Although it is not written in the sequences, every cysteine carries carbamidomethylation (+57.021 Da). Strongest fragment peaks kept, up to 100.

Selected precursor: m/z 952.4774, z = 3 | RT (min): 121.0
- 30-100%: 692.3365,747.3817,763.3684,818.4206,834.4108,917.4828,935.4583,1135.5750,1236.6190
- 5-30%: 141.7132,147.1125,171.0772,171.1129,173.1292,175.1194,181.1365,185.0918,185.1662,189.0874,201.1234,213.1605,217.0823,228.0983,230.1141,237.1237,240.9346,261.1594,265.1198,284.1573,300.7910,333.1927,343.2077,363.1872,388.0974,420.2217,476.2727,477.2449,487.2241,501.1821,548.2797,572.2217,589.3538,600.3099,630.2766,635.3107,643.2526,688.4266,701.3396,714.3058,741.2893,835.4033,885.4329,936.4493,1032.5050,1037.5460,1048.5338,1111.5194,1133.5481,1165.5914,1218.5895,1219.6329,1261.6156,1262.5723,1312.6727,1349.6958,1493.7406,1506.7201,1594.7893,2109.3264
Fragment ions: y10 (935.46), y13 (1236.62), b8 (917.48), y7 (692.34), y8 (763.37), y9 (834.41), y12 (1135.58), b7 (818.42), b6 (747.38), b11 (1261.62), b9 (1032.51), y11 (1048.53), y4 (477.24), y6 (635.31), y16 (1493.74), y5 (548.28), b5 (600.31), y14 (1349.70), b10 (1133.55), b4 (487.22), y1 (147.11), y2 (333.19), y3 (420.22), b25^2 (1218.59), internal DT (217.08), internal SI (201.12), b14 (1506.72), internal TQ (230.11), internal TS (189.09), y17 (1594.79), internal SI-CO (173.13), b13-H2O^2 (701.34), internal LF (261.16), internal AV (171.11), internal TS-H2O (171.08)
Call: SRQDLFAVDTQTGSITSLTAAGSAGSWK
Confidence: firm, 99%
Modified residues: none | Chemical formula: C122H195N35O44 | Calculated mass: 2854.4097 Da | Error: +0.2 ppm | Bond coverage: 23 of 27 | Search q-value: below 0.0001 | Precursor neutral mass: 2854.410 Da

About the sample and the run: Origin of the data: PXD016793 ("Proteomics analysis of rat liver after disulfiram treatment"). The biological source of the sample is Rattus norvegicus. The sample: strain: Sprague-Dawley; material: liver; treatment: none (standard diet alone); dose: 0 mg/kg body weight; medium: standard diet; time: 12 weeks. enzyme=trypsin. Instrument and fragmentation method: Q Exactive, HCD.